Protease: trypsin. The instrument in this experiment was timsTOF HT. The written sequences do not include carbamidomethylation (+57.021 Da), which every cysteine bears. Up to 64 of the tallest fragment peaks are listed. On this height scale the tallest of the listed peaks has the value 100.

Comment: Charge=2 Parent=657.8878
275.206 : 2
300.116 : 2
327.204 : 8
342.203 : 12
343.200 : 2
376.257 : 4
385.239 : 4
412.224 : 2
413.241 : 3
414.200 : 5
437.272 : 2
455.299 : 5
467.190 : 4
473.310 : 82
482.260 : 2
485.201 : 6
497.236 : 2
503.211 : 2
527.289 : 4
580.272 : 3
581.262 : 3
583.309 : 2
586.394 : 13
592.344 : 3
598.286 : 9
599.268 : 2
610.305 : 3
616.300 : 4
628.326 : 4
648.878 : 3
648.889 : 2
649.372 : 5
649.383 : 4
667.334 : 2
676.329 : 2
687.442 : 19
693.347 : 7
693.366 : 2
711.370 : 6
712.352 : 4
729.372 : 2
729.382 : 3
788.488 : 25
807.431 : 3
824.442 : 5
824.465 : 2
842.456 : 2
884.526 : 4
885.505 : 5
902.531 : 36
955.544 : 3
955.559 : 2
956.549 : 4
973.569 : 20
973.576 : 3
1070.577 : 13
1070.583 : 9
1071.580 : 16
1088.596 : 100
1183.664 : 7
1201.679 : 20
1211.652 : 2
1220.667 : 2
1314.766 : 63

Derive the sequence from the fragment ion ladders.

Converting the precursor at m/z 657.8878 (2+) to neutral mass gives 1313.761 Da.

y ions read from the C-terminal end; the starting point is water plus a proton (19.018):
y2 275.206: +256.188 = possibly K + K
y3 376.257: +101.051 = T
y4 473.310: +97.053 = P
y5 586.394: +113.084 = L/I
y6 687.442: +101.048 = T
y7 788.488: +101.046 = T
y8 902.531: +114.043 = N
y9 973.569: +71.038 = A
y10 1088.596: +115.027 = D
y11 1201.679: +113.083 = L/I
Gap between the last y ion and the whole peptide (MH+): 113.09 = L/I

b series, N-terminal residue first, counted from a proton (1.007):
b 342.203: +341.196 = a gap that this step does not resolve
b 413.241: +71.038 = A
b 628.326: +215.085 = a gap that may be N + T, or Q + S (this step gives no order)
b 729.382: +101.056 = T
b 842.456: +113.074 = L/I

Partial sequence: LLDANTTLPT<256.188>. Read L as L or I.

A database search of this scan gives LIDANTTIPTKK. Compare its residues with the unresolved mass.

Gap 256.188 -> KK (256.190)
Peptide mass: 1313.755 Da (calculated).

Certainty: 99%
Fragment matches:
275.206 → y_2
327.204 → int. PTK
342.203 → b_3
376.257 → y_3
413.241 → b_4
414.200 → int. IDAN
455.299 → y_4-H2O
473.310 → y_4
586.394 → y_5
592.344 → y_11-H2O²⁺
628.326 → b_6
648.878 → precursor-H2O²⁺
649.372 → precursor-NH3²⁺
649.383 → precursor-H2O²⁺ M+1
687.442 → y_6
711.370 → b_7-H2O
712.352 → b_7-NH3
729.382 → b_7
788.488 → y_7
842.456 → b_8
884.526 → y_8-H2O
885.505 → y_8-NH3
902.531 → y_8
955.559 → y_9-H2O
956.549 → y_9-NH3
973.569 → y_9
1070.583 → y_10-H2O
1071.580 → y_10-NH3
1088.596 → y_10
1183.664 → y_11-H2O
1201.679 → y_11
1314.766 → precursor